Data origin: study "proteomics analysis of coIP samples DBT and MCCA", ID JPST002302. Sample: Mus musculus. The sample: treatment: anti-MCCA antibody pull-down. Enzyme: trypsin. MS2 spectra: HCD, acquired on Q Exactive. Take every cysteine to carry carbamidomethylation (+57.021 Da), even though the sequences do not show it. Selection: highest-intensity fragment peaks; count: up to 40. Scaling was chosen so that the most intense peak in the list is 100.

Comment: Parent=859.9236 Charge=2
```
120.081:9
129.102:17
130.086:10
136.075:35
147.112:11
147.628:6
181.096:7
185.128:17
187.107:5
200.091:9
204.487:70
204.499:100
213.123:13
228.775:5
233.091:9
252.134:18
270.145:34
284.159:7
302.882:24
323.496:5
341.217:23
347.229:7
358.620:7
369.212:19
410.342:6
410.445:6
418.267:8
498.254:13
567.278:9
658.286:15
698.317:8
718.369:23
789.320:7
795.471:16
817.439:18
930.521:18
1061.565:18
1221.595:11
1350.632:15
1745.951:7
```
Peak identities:
- b3, 270.145
- y7, 718.369
- a4, 341.217
- b4, 369.212
- y8, 817.439
- b3-H2O, 252.134
- y9, 930.521
- y10, 1061.565
- y1-H2O, 129.102
- a2, 185.128
- b6, 658.286
- y12, 1350.632
- b2, 213.123
- b5, 498.254
- y11, 1221.595
- y1, 147.112
- y1-NH3, 130.086
- y4, 418.267
- b7, 789.320
- y3, 347.229
Putative peptide: (+26)-VSGVECMIVANDATVK
Conf.: 90%
Monoisotopic mass: 1717.8379 Da; Precursor error: -3.1 ppm; Explained intensity: 47%; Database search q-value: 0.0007; Stretches of unproven order: V1-S2, A10-D12, T14-V15